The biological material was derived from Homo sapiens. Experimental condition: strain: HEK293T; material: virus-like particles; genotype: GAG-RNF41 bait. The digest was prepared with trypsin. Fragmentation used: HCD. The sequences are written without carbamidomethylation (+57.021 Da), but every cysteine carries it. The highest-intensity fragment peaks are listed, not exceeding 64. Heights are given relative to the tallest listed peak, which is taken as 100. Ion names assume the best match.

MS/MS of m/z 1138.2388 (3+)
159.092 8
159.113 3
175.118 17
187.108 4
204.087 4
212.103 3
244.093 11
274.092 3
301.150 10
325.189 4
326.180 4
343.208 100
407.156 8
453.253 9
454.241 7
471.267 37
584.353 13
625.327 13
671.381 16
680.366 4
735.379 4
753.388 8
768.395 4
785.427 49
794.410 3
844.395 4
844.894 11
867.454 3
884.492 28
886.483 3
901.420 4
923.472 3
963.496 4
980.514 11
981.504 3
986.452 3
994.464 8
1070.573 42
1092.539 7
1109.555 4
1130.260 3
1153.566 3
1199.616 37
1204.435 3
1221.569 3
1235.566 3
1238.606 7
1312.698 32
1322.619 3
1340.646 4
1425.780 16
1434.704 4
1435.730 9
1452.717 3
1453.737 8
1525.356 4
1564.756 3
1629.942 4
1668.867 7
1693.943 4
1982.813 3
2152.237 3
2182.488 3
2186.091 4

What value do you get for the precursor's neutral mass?
A neutral mass of 3411.695 Da follows from (m/z − 1.00728) × 3.

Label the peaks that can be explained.
- 159.092: imm W
- 159.113: a2
- 175.118: y1
- 187.108: b2
- 212.103: NP internal
- 244.093: NE internal
- 301.150: b3
- 325.189: PNL internal
- 326.180: y3-NH3
- 343.208: y3
- 407.156: EYN internal
- 453.253: y4-H2O
- 454.241: y4-NH3
- 471.267: y4
- 584.353: y5
- 625.327: b6
- 671.381: y6
- 735.379: b7-H2O
- 753.388: b7
- 768.395: y7-NH3
- 785.427: y7
- 884.492: y8
- 963.496: b9-NH3
- 980.514: b9
- 1070.573: y9
- 1092.539: b10-NH3
- 1109.555: b10
- 1199.616: y10
- 1221.569: b11-NH3
- 1238.606: b11
- 1312.698: y11
- 1322.619: b12-NH3
- 1425.780: y12
- 1452.717: b13
- 1564.756: b14-NH3
- 1668.867: y14

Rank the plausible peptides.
{"SVNPNLQNLEETIEYNEILEWVNSLQPAR": "99%"}